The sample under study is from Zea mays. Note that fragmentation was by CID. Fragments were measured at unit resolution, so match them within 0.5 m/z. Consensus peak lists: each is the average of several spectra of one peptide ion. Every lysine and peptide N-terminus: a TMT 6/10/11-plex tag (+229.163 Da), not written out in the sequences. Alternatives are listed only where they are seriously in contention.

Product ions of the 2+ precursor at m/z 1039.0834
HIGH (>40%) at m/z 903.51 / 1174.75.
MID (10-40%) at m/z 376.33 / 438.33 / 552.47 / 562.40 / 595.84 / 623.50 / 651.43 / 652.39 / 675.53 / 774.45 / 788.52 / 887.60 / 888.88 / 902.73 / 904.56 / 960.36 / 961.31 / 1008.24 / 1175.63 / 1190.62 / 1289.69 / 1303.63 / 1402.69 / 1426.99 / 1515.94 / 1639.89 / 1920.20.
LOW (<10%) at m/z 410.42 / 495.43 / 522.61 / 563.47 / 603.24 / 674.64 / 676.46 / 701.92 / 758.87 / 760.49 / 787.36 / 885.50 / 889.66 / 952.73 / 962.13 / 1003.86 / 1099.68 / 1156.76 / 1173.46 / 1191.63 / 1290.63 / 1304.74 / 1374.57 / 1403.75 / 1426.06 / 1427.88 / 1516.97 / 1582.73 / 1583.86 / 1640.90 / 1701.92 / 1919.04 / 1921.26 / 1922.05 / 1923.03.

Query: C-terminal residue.
Lysine, i.e. K.

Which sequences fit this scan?
AHGGVHDGTEIVLWK (99%)

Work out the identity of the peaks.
{"903.51": "b(7)", "1174.75": "y(8)", "1175.63": "y(8) isotope", "888.88": "y(14)++", "651.43": "b(5)", "1426.99": "y(10)", "562.40": "y(2)", "675.53": "y(3)", "904.56": "b(7) isotope", "1515.94": "b(13)", "1402.69": "b(12)", "774.45": "y(4)", "1303.63": "b(11)", "376.33": "y(1)", "887.60": "y(5)", "552.47": "b(4)", "1289.69": "y(9)", "788.52": "b(6)", "1190.62": "b(10)", "652.39": "b(5) isotope", "623.50": "a(5)", "1639.89": "y(13)", "438.33": "b(2)", "595.84": "b(10)++", "1516.97": "b(13) isotope", "1701.92": "b(14)", "495.43": "b(3)", "1403.75": "b(12) isotope", "1640.90": "y(13) isotope", "676.46": "y(3) isotope", "701.92": "b(12)++", "1191.63": "b(10) isotope", "1304.74": "b(11) isotope", "1290.63": "y(9) isotope", "563.47": "y(2) isotope", "1427.88": "y(10) isotope", "760.49": "a(6)", "885.50": "b(7)-H2O", "1156.76": "y(8)-H2O", "410.42": "a(2)", "1099.68": "y(7)-H2O"}

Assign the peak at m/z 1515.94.
Ion: b(13). m/z: 1515.94. Corresponds to the first 13 residues (AHGGVHDGTEIVL), charge 1+.

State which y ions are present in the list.
y1, y2, y3, y4, y5, y8, y9, y10, y13 and y14.

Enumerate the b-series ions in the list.
b2, b3, b4, b5, b6, b7, b10, b11, b12, b13 and b14.